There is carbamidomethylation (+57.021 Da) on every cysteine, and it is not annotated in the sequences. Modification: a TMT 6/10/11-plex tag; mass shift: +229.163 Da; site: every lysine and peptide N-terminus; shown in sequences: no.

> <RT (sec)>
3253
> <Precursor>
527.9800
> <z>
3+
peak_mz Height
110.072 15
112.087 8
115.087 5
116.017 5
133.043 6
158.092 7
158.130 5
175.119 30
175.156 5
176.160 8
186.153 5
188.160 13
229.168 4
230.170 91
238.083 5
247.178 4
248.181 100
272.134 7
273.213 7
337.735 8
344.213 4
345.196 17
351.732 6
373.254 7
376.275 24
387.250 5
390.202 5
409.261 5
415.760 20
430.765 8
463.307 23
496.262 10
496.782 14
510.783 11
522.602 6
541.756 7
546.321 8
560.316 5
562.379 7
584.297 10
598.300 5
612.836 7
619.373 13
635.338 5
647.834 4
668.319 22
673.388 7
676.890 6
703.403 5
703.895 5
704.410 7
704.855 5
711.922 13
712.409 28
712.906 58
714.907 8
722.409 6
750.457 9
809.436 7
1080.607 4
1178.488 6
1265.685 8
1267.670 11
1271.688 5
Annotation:
- immonium C(cam), 133.04
- whole tag, 230.17
- b(1)+, 345.20
- b(2)++, 351.73
- y(1)+, 376.28
- b(3)++, 387.25
- b(4)++, 430.77
- y(2)+, 463.31
- b(5)++, 510.78
- b(6)++, 560.32
- y(3)+, 562.38
- y(7)++, 619.37
- y(4)+, 722.41
- y(5)+, 809.44
Match: DKASCVSK - secure, 99%
Modified residues: only the fixed ones; Residues the ladder does not order: none

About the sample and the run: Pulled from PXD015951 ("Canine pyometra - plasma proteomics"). The specimen is from Canis lupus familiaris. Sample conditions: material: blood plasma. Protein digestion was performed with trypsin. Tandem mass spectra were obtained on Q Exactive Plus.